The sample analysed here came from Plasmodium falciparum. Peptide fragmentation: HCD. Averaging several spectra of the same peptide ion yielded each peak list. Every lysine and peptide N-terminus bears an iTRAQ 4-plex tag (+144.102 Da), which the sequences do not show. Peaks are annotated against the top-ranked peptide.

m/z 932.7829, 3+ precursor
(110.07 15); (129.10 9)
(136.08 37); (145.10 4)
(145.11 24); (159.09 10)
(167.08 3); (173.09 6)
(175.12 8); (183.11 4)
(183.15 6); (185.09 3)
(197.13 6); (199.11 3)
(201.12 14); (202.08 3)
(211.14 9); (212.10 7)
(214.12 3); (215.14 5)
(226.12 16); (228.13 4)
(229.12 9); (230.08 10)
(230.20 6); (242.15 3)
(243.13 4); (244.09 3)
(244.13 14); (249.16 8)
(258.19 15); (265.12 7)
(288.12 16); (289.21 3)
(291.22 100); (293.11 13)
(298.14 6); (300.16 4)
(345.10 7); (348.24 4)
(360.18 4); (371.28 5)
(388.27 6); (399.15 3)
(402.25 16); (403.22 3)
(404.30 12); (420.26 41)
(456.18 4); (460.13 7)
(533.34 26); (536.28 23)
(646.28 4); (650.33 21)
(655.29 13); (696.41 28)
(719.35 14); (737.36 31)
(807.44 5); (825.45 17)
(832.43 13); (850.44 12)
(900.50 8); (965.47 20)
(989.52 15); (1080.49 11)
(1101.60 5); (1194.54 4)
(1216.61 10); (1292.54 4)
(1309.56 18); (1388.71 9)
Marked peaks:
mz,ion
136.08,Imm-Y
145.10,int. TA-CO
145.11,cleaved tag
173.09,int. TA
183.11,int. SL-H2O
201.12,int. SL
202.08,int. NS
215.14,int. LE-CO
229.12,int. LD
230.08,int. DN
230.20,a1
243.13,int. LE
258.19,b1
265.12,int. YE-CO
288.12,int. TAD
291.22,y1
293.11,int. YE
300.16,int. ADI
345.10,int. DDN
402.25,y2-H2O
420.26,y2
456.18,int. YEY
460.13,int. DDND
533.34,y3
536.28,b3
650.33,b4
696.41,y4
719.35,b5-H2O
737.36,b5
807.44,y5-H2O
825.45,y5
832.43,b6-H2O
850.44,b6
965.47,b7
1080.49,b8
1101.60,y7
1194.54,b9
1216.61,y8
1292.54,b10-NH3
1309.56,b10
1388.71,y10
Sequence: IYDNSLDDNDVTADIYEYLEK
Conf.: 0.99
PTMs: only the fixed ones; Share of listed intensity explained: 75%